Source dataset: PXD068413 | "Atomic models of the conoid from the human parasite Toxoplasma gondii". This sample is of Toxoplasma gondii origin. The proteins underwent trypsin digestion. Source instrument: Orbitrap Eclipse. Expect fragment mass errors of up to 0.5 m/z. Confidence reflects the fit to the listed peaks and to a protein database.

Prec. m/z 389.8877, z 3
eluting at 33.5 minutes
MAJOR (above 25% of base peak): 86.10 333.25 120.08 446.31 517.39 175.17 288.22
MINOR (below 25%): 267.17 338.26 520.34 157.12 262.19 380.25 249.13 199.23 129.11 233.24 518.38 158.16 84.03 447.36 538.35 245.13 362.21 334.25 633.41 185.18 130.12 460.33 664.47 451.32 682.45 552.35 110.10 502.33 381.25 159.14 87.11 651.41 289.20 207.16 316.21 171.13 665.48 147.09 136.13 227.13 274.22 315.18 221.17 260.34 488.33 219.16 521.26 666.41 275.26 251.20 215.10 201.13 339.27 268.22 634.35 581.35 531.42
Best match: EHLASLALASR [firm]
PTMs: none; Formula: C50H86N16O16; Precursor mass error: +0.4 ppm; Bond coverage: 8 of 10; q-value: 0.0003; From protein: Cyclic nucleotide-binding domain-containing protein (TGME49_219070, S8EN17); Location: 328-338; Taxon: Toxoplasma gondii; Precursor neutral mass: 1166.641 Da; Order taken from the database: E1-H2, A4-S5
Peak annotations:
m/z 86.10: Imm-L/I
m/z 110.10: Imm-H
m/z 157.12: y1-H2O
m/z 175.17: y1
m/z 245.13: y2-NH3
m/z 249.13: b2-H2O
m/z 262.19: y2
m/z 267.17: b2
m/z 315.18: y3-H2O
m/z 333.25: y3
m/z 380.25: b3
m/z 446.31: y4
m/z 447.36: y4 13C
m/z 451.32: b4 or y9^2
m/z 517.39: y5
m/z 518.38: y5 13C
m/z 538.35: b5
m/z 633.41: b6-H2O
m/z 634.35: b6-H2O 13C
m/z 651.41: b6